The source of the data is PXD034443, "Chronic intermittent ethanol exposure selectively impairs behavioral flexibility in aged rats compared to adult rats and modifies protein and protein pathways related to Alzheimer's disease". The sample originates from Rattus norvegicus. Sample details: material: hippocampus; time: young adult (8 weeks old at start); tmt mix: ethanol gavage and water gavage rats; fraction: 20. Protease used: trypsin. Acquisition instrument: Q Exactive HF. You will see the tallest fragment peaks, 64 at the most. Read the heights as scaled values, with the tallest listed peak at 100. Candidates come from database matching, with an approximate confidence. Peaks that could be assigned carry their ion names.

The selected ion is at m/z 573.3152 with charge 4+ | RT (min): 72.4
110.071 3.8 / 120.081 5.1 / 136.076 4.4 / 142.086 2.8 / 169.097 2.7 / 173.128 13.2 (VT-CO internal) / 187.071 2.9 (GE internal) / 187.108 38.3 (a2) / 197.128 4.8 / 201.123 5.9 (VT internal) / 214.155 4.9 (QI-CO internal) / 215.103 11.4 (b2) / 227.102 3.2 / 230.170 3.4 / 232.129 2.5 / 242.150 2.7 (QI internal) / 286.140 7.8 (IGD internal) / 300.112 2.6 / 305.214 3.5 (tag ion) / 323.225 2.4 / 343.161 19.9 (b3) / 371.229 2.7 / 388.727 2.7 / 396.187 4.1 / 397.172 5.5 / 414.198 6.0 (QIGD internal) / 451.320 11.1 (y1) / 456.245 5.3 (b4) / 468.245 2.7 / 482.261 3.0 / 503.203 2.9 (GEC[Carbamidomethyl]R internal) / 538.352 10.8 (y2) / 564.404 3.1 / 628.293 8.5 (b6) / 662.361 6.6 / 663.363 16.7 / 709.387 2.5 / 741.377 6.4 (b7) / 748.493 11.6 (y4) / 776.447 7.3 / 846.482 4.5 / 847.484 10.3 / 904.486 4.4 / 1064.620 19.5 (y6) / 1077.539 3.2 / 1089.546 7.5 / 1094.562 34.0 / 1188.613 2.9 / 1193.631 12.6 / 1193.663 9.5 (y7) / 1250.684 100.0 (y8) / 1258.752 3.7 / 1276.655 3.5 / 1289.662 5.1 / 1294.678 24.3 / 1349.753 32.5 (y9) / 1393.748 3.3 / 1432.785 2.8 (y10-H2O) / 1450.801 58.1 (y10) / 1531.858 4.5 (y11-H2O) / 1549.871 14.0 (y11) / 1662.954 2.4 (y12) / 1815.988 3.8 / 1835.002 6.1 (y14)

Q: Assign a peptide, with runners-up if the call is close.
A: DVQIGDIVTVGEC[Carbamidomethyl]RPLSK[TMTpro]
ID confidence: 0.99